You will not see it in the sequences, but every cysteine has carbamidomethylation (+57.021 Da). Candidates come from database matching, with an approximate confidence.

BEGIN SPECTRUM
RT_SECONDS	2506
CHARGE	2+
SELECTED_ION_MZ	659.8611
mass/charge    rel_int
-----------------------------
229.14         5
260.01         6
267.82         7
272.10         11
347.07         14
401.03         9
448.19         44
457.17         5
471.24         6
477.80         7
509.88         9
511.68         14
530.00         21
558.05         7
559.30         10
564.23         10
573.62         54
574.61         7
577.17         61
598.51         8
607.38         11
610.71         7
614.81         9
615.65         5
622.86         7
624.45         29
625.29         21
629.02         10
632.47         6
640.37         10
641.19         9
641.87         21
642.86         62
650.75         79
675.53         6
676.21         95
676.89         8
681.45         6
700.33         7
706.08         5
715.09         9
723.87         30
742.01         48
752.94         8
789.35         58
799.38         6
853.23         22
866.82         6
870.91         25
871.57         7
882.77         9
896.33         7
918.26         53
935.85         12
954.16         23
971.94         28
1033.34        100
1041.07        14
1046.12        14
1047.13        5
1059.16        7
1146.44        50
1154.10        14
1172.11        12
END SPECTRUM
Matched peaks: 260.01 = y2, 347.07 = y3, 401.03 = b4, 448.19 = y4, 530.00 = b5, 573.62 = y10 2+, 577.17 = y5, 624.45 = y11 2+, 650.75 = precursor-H2O 2+, 676.21 = y6, 789.35 = y7, 853.23 = b8-H2O, 918.26 = y8, 1033.34 = y9, 1146.44 = y10
Likeliest peptide: ATLDEIVETSLK
Assignment confidence: 0.99
Calculated mass: 1317.7028 Da
Bond coverage: 10 of 11
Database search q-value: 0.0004
Protein's organism: Trichococcus patagoniensis
Precursor neutral mass: 1317.708 Da

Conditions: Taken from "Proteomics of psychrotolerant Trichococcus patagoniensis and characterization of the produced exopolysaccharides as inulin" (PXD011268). Organism: Trichococcus patagoniensis. Conditions of this sample: strain: DSM 18806T; material: cells; treatment: growth at 30 °C; extract: French press lysate, in-gel tryptic digest; fraction: gel slice c. Digestion enzyme: trypsin. Run on LTQ Orbitrap, fragmented with CID. The fragment scans are low resolution (about ±0.5 m/z).